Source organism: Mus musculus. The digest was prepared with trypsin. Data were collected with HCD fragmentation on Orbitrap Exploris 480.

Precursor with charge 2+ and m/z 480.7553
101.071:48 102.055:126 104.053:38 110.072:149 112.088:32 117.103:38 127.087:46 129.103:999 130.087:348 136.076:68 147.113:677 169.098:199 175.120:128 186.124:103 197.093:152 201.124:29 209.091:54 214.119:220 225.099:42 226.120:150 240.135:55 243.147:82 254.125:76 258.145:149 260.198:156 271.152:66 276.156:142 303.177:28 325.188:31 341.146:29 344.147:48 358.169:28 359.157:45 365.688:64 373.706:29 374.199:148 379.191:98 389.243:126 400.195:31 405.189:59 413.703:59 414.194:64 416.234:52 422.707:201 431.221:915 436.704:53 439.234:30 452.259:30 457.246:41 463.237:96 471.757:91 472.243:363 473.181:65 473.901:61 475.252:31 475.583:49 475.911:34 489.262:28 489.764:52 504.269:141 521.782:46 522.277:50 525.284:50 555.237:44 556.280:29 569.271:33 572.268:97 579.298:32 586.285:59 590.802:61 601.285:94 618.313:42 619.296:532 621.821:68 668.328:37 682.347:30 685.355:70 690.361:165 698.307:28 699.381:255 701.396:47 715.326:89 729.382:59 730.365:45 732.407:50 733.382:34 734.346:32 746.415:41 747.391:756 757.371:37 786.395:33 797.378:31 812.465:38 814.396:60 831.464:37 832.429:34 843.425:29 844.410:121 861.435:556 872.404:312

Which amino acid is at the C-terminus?
Lysine (K).

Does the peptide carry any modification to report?
Yes - deamidation on Q7.

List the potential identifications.
VNKDDIQ[Deamidated]K
Conf.: confident

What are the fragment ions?
ion	m/z
y1-H2O	129.103
y1-NH3	130.087
y1	147.113
a2	186.124
b2-NH3	197.093
b2	214.119
int. NK	243.147
y2-H2O	258.145
y2	276.156
b3-NH3	325.188
int. DDI	344.147
int. KDD	359.157
y6-NH3(2+)	365.688
y6(2+)	374.199
y3	389.243
y7-NH3(2+)	422.707
y7(2+)	431.221
b4-H2O	439.234
b4	457.246
parent-NH3(2+)	472.243
y4	504.269
b5-NH3	555.237
b5	572.268
y5-H2O	601.285
y5	619.296
b6-NH3	668.328
b6	685.355
y6-H2O	729.382
y6-NH3	730.365
y6	747.391
b7-NH3	797.378
b7	814.396
y7-H2O	843.425
y7-NH3	844.410
y7	861.435

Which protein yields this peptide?
Myosin-10 (Myh10, Q61879), residues 71 to 78; the same sequence is also encoded elsewhere (other genes: 1).